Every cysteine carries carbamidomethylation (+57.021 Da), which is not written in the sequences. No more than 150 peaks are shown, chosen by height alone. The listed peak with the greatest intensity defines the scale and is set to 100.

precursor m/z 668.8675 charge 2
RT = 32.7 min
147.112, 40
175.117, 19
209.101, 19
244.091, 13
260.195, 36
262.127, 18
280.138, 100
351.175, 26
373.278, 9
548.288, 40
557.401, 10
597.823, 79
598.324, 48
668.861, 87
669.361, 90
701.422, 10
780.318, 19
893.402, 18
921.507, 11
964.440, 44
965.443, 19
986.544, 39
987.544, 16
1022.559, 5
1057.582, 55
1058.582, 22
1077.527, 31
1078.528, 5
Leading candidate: AAHANAEDLALIK
P(correct): 0.99
Alternative assignments: none
Modifications: none; Chemical formula: C58H97N17O19; Calculated monoisotopic mass: 1335.7147 Da; Cleavages seen: 8 of 12; Stretches of unproven order: N5-D8
Peak labels: y1 (147.11); internal AH (209.10); y2 (260.20); b3-18 (262.13); b3 (280.14); b4 (351.18); y3 (373.28); y5 (557.40); y11^2 (597.82); y11^2 13C (598.32); prec^2 (668.86); prec^2 13C (669.36); b8 (780.32); b9 (893.40); b10 (964.44); b10 13C (965.44); y9 (986.54); y9 13C (987.54); y10 (1057.58); y10 13C (1058.58); b11 (1077.53); b11 13C (1078.53)

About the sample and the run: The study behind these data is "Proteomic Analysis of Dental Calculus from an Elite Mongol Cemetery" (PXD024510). Sample details: organism: Homo sapiens; material: dental calculus (archaeological); extract: SP3 protein extraction, trypsin digest. Peptides were generated by digestion with trypsin. Mass spectrometer: Q Exactive.